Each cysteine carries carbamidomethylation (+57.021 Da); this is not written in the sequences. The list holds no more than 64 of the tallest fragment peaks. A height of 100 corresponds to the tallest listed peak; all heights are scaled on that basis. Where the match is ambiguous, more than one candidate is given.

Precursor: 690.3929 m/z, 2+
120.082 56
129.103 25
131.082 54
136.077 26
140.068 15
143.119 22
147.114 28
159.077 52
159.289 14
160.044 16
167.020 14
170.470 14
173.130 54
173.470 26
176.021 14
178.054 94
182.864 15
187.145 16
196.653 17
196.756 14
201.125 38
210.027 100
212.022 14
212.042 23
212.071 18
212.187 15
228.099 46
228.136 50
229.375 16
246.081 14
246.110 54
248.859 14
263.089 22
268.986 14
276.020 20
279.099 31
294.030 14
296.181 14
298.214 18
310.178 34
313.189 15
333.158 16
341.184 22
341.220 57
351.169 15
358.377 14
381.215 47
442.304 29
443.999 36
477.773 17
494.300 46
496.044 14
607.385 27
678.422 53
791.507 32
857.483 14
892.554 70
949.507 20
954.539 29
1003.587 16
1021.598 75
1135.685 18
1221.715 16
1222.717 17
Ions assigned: 147.114 = y(1), 310.178 = y(2), 381.215 = y(3), 494.300 = y(4), 607.385 = y(5), 678.422 = y(6), 791.507 = y(7), 892.554 = y(8), 1021.598 = y(9), 1221.715 = y(11), 159.077 = b(2), 246.110 = b(3), 129.103 = y(1)-H2O, 1003.587 = y(9)-H2O, 228.099 = b(3)-H2O, 341.184 = b(4)-H2O, 131.082 = a(2), 298.214 = int. LAI, 136.077 = immonium Y, 1222.717 = y(11) isotope
Rank 1: SASLETLAIIAYK
Confidence: almost certain, 99%
Modifications: none; Formula: C63H106N14O20; Monoisotopic mass: 1378.7708 Da; Backbone bonds with an ion: 11 of 12; Precursor neutral mass: 1378.771 Da; Residues the ladder does not order: S1-A2

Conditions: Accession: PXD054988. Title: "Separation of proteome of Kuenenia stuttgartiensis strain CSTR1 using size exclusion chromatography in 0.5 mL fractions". Organism: Candidatus Kuenenia stuttgartensis. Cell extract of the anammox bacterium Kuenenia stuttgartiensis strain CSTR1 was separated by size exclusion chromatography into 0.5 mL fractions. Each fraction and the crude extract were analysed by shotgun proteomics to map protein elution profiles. Sample details: run type: fraction series; strain: CSTR1; material: cell extract; extract: size exclusion fraction F18 (0.5 mL); fraction: F18. Protease used: trypsin. Acquired on Orbitrap Fusion with HCD.